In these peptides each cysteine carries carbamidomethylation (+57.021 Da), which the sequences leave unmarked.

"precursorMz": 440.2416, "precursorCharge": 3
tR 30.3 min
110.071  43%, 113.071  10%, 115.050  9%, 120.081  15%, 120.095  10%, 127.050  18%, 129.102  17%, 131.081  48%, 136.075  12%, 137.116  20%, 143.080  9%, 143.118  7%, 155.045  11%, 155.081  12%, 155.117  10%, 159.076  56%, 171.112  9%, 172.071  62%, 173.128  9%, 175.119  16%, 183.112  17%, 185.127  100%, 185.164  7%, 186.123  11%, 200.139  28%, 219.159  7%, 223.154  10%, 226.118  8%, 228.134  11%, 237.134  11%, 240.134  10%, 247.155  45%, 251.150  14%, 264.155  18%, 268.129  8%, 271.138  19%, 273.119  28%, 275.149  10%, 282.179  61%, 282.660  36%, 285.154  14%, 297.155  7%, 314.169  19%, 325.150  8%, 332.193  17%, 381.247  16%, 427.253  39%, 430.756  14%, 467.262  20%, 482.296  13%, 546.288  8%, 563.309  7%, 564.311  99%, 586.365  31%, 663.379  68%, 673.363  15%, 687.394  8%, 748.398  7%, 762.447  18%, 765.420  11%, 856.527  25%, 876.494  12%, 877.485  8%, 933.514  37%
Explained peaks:
* 185.127 = y1 +R(+10.01)
* 314.169 = y2 +E
* 427.253 = y3 +I
* 564.311 = y4 +H
* 282.660 = y4++
* 663.379 = y5 +V
* 332.193 = y5++
* 762.447 = y6 +V
* 876.494 = y7 +N
* 933.514 = y8 +G
* 467.262 = y8++
* 159.076 = b2 +TG
* 273.119 = b3 +N
* 131.081 = a2
* 143.118 = internal-LG-CO
* 171.112 = internal-LG
* 172.071 = internal-GN
* 200.139 = internal-NL-CO
* 223.154 = internal-HI-CO
* 228.134 = internal-NL
* 237.134 = internal-VH
* 251.150 = internal-HI
* 271.138 = internal-GNV
* 285.154 = internal-GNL
* 110.071 = H immonium
Suggested sequence: TGNLGNVVHIER(+10.01) (near certain, 99%)
Error: +0.1 ppm
Explained intensity: 60%
Bonds covered: 10 of 11
Organism: Homo sapiens
Precursor neutral mass: 1317.703 Da
Residues whose order the peaks leave open: T1-G2

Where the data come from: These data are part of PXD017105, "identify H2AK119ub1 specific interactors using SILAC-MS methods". Source species: Homo sapiens. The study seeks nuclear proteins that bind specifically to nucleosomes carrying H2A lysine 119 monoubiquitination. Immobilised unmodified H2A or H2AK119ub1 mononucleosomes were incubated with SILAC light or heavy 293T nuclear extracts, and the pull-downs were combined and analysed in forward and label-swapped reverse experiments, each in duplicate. Experimental condition: strain: HEK293T; material: nuclear extract pull-down; extract: mononucleosome pull-down, in-gel digest; bait: H2AK119ub1 mononucleosome and unmodified H2A mononucleosome mixed. For digestion, trypsin was used. Fragment spectra were generated by HCD and measured on Q Exactive.